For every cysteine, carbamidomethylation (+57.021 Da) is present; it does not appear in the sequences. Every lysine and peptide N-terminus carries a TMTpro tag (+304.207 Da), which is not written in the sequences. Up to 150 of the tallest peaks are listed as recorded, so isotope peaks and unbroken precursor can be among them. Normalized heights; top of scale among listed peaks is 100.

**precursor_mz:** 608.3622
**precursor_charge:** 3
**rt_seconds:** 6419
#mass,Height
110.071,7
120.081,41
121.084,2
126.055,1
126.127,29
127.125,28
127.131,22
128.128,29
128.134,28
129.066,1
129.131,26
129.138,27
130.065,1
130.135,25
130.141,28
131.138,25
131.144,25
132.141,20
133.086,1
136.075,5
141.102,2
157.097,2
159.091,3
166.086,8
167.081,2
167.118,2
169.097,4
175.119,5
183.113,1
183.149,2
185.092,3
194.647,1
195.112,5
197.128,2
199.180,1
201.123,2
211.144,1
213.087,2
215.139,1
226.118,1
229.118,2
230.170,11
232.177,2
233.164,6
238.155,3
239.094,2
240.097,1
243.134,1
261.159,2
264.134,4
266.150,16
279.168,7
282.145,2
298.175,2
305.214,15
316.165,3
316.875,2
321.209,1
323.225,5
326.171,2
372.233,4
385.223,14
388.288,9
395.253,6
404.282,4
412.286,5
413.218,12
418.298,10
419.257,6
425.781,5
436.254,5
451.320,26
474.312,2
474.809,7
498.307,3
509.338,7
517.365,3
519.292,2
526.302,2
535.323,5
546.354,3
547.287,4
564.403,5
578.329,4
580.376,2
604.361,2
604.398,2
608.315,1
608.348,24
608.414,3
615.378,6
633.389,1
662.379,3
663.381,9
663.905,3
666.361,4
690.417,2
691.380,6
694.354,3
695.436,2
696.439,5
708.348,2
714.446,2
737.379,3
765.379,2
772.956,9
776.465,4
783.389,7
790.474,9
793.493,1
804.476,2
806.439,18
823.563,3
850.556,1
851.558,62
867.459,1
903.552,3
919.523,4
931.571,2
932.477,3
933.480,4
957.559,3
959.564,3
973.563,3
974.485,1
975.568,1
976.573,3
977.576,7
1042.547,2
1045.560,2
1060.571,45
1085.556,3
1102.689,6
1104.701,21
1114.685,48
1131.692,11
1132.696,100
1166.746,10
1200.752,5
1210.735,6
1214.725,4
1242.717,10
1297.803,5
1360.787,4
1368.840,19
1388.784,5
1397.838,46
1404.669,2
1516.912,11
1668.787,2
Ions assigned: b5 (1132.696), b2 (851.558), b5-H2O (1114.685), b8 (1397.838), imm F (120.081), reporter (128.128), reporter (126.127), reporter (127.125), reporter (130.141), reporter (128.134), reporter (129.138), reporter (129.131), reporter (130.135), reporter (131.144), reporter (131.138), reporter (127.131), a5 (1104.701), reporter (132.141), internal PPA (266.150), cleaved tag (305.214), internal PPAF (413.218), b9++ (772.956), y1 (166.086), b3++ (474.809), y2 (279.168), b1 (419.257), y6 (691.380), b6++ (615.378), internal PP (195.112), internal PA (169.097), internal PPS-H2O (264.134), internal PPSPPA (547.287), internal PAF (316.165), internal PS (185.092), b7++ (663.905), a2 (823.563), b8-H2O++ (690.417), internal KPPS (714.446), internal PPS (282.145), internal PPAFI (526.302), internal PA-CO (141.102), internal PS-H2O (167.081), y2-H2O (261.159), internal PP-CO (167.118), imm F iso1 (121.084), internal PS-CO (157.097)
Proposed peptide: NKPPSPPAFIF (99%)
Error: +0.5 ppm
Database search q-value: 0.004
Protein match: SEC24 homolog D, COPII coat complex component (Sec24d, Q6NXL1)
Position in protein: 434-444
Protein's organism: Mus musculus
Neutral mass: 1822.065 Da

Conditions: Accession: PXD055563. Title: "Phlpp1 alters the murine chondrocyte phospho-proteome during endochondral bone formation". The sample was taken from Mus musculus. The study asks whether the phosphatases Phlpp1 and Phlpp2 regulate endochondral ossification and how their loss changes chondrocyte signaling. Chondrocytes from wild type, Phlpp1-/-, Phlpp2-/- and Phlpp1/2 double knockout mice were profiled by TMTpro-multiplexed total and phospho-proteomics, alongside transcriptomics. Conditions of this sample: material: chondrocytes; extract: total protein (unenriched); fraction: 06. Digestion enzyme: trypsin. Instrument | Orbitrap Fusion Lumos.